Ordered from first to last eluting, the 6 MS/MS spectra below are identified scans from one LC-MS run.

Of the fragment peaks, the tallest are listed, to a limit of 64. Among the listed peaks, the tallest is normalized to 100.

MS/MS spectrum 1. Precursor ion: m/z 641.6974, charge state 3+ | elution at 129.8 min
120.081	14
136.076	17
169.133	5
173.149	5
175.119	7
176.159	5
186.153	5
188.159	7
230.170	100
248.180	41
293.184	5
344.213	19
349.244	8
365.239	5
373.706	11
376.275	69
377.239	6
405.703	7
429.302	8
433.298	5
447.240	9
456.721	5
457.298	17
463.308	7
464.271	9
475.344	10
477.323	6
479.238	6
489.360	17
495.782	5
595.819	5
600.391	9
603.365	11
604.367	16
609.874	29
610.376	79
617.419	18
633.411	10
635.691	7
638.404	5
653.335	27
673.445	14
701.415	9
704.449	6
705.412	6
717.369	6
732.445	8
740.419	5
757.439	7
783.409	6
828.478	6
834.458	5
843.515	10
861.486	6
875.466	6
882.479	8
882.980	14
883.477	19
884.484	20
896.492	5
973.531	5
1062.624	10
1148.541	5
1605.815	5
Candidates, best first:
- (+229.16)-NIFTERAEDQIK(+229.16) with an M+1 precursor - 0.99
Ions assigned: 376.275 (y1+) | 489.360 (y2+) | 617.419 (y3+) | 732.445 (y4+) | 861.486 (y5+) | 344.213 (b1+) | 457.298 (b2+) | 604.367 (b3+) | 705.412 (b4+) | 834.458 (b5+) | 495.782 (b6++) | 595.819 (b8++) | 653.335 (b9++) | 717.369 (b10++) | 600.391 (y3-NH3+) | 973.531 (b6-NH3+) | 429.302 (a2+) | 635.691 (p-NH3+++) | 120.081 (Imm-F) | 230.170 (whole tag)

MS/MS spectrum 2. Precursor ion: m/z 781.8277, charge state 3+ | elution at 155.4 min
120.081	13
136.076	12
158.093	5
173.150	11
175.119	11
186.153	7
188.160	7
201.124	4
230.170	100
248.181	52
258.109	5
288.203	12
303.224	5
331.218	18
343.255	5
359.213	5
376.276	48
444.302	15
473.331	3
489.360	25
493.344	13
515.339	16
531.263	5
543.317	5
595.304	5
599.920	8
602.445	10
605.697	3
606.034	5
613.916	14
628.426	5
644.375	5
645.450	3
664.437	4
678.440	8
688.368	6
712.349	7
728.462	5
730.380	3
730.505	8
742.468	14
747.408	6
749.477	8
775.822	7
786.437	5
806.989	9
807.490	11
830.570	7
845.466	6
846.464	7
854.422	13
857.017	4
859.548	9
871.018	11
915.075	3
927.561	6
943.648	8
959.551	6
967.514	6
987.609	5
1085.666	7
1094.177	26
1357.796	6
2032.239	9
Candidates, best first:
- (+229.16)-TLALK(+229.16)LQEQEQLLK(+229.16) with an M+1 precursor - 0.99
Ions assigned: 376.276 (y1+) | 489.360 (y2+) | 602.445 (y3+) | 730.505 (y4+) | 859.548 (y5+) | 987.609 (y6+) | 1357.796 (y9+) | 331.218 (b1+) | 444.302 (b2+) | 515.339 (b3+) | 628.426 (b4+) | 493.344 (b5++) | 613.916 (b7++) | 678.440 (b8++) | 742.468 (b9++) | 806.989 (b10++) | 871.018 (b11++) | 927.561 (b12++) | 303.224 (a1+) | 775.822 (p-NH3+++) | 230.170 (whole tag) | 807.490 (b10++ M+1)

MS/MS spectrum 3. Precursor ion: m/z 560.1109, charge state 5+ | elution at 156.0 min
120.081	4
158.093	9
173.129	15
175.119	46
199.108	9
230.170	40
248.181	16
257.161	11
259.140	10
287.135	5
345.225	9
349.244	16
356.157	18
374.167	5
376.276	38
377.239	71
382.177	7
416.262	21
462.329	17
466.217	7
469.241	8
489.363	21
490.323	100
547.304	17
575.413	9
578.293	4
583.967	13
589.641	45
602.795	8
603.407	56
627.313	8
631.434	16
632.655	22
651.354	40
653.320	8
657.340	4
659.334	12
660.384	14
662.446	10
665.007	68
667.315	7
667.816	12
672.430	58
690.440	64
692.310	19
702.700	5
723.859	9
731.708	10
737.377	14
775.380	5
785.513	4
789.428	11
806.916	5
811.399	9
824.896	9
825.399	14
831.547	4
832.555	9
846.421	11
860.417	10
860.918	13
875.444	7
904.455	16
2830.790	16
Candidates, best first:
- (+229.16)-FLLSLPEHRGDAAVRDELMAAVR with an M+1 precursor - 0.99
Ions assigned: 175.119 (y1+) | 345.225 (y3+) | 416.262 (y4+) | 547.304 (y5+) | 660.384 (y6+) | 789.428 (y7+) | 904.455 (y8+) | 651.354 (y12++) | 737.377 (y14++) | 589.641 (y16+++) | 632.655 (y17+++) | 665.007 (y18+++) | 702.700 (y19+++) | 731.708 (y20+++) | 377.239 (b1+) | 490.323 (b2+) | 603.407 (b3+) | 690.440 (b4+) | 158.093 (y1-NH3+) | 257.161 (y2-NH3+) | 806.916 (y15-NH3++) | 875.444 (y16-NH3++) | 672.430 (b4-H2O+) | 785.513 (b5-H2O+) | 349.244 (a1+) | 462.329 (a2+) | 575.413 (a3+) | 662.446 (a4+) | 466.217 (int(HRGD)) | 692.310 (int(PEHRGD)) | 120.081 (Imm-F) | 230.170 (whole tag)

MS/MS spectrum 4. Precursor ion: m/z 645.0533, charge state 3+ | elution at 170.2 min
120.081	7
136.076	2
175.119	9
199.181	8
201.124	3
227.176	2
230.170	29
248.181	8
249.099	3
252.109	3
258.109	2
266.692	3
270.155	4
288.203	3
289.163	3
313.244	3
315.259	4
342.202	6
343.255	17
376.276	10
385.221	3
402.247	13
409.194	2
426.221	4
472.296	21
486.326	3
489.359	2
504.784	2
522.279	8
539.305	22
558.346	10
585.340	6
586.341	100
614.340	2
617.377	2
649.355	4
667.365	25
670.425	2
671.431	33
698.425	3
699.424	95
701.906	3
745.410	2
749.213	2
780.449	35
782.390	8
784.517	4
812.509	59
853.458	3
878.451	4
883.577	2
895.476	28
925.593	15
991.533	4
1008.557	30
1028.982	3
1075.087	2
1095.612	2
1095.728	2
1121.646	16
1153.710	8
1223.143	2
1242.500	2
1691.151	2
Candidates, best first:
- (+229.16)-LENLLLLDLQHNRL - 0.99
Ions assigned: 288.203 (y2+) | 402.247 (y3+) | 539.305 (y4+) | 270.155 (y4++) | 667.365 (y5+) | 780.449 (y6+) | 895.476 (y7+) | 1008.557 (y8+) | 504.784 (y8++) | 1121.646 (y9+) | 343.255 (b1+) | 472.296 (b2+) | 586.341 (b3+) | 699.424 (b4+) | 812.509 (b5+) | 925.593 (b6+) | 1153.710 (b8+) | 385.221 (y3-NH3+) | 522.279 (y4-NH3+) | 878.451 (y7-NH3+) | 991.533 (y8-NH3+) | 315.259 (a1+) | 558.346 (a3+) | 671.431 (a4+) | 784.517 (a5+) | 199.181 (int(LL-CO)) | 227.176 (int(LL)) | 252.109 (int(HN)) | 342.202 (int(LLD)) | 230.170 (whole tag)

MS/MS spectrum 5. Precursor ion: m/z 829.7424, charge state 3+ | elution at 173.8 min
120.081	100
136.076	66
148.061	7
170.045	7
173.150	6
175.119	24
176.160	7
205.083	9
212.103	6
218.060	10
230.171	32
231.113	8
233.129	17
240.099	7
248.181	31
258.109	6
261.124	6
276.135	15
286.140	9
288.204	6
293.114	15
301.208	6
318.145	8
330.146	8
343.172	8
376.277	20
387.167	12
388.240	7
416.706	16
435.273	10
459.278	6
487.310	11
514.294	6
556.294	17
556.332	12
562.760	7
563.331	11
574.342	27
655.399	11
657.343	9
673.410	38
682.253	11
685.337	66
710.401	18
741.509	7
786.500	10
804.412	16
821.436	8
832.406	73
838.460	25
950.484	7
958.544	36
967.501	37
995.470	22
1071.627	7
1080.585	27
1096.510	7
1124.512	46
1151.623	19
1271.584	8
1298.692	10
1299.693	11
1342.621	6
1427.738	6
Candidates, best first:
- (+229.16)-M(+15.99)ENEFYEFALEQFQFIR with an M+1 precursor - 0.85
Ions assigned: 175.119 (y1+) | 288.204 (y2+) | 435.273 (y3+) | 563.331 (y4+) | 710.401 (y5+) | 838.460 (y6+) | 967.501 (y7+) | 1080.585 (y8+) | 1151.623 (y9+) | 1298.692 (y10+) | 1427.738 (y11+) | 821.436 (y6-NH3+) | 950.484 (y7-NH3+) | 556.294 (b3-CH4SO+) | 685.337 (b4-CH4SO+) | 832.406 (b5-CH4SO+) | 995.470 (b6-CH4SO+) | 1124.512 (b7-CH4SO+) | 1271.584 (b8-CH4SO+) | 1342.621 (b9-CH4SO+) | 120.081 (Imm-F) | 136.076 (Imm-Y) | 230.171 (whole tag) | 1299.693 (y10+ M+1)

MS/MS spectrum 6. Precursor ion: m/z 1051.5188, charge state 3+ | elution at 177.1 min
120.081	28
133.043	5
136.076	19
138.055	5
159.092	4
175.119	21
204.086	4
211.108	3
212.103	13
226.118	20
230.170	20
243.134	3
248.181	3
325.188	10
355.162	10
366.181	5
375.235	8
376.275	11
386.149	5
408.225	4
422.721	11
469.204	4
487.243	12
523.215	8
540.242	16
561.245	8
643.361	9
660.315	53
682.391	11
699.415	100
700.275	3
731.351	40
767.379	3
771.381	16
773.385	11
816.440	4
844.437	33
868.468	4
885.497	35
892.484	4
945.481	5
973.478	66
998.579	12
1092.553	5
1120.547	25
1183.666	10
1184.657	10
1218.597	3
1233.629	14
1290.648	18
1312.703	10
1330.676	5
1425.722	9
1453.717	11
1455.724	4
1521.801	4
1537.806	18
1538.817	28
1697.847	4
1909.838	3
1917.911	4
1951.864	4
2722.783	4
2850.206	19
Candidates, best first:
- (+229.16)-GSGGGDALEFLGYC(+57.02)PQENALWPNLTVR with an M+2 precursor - 0.98
Ions assigned: 175.119 (y1+) | 375.235 (y3+) | 699.415 (y6+) | 885.497 (y7+) | 998.579 (y8+) | 1183.666 (y10+) | 1312.703 (y11+) | 1537.806 (y13+) | 1697.847 (y14+) | 1917.911 (y16+) | 660.315 (b6+) | 731.351 (b7+) | 844.437 (b8+) | 973.478 (b9+) | 1120.547 (b10+) | 1233.629 (b11+) | 1290.648 (b12+) | 1453.717 (b13+) | 682.391 (y6-NH3+) | 868.468 (y7-NH3+) | 816.440 (a8+) | 945.481 (a9+) | 1092.553 (a10+) | 1425.722 (a13+) | 212.103 (int(PN)) | 226.118 (int(PQ)) | 243.134 (int(LE)) | 325.188 (int(PNL)) | 355.162 (int(PQE)) | 386.149 (int(C(+57.02)PQ)) | 469.204 (int(PQEN)) | 540.242 (int(PQENA)) | 120.081 (Imm-F) | 133.043 (Imm-C(cam)) | 136.076 (Imm-Y) | 159.092 (Imm-W) | 230.170 (whole tag) | 1538.817 (y13+ M+1)

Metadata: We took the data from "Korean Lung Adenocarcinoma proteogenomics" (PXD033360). The sample under study is from Homo sapiens. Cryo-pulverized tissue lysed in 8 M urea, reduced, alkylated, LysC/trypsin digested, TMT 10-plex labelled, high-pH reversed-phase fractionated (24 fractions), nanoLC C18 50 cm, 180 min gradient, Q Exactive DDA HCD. Experimental condition: material: lung tissue; clinical group: never-smoker lung adenocarcinoma without EGFR or ALK alteration; extract: tryptic peptides, high-pH reversed-phase fraction, global proteome; fraction: 20. The enzyme used for digestion was trypsin. Measured on Q Exactive (HCD).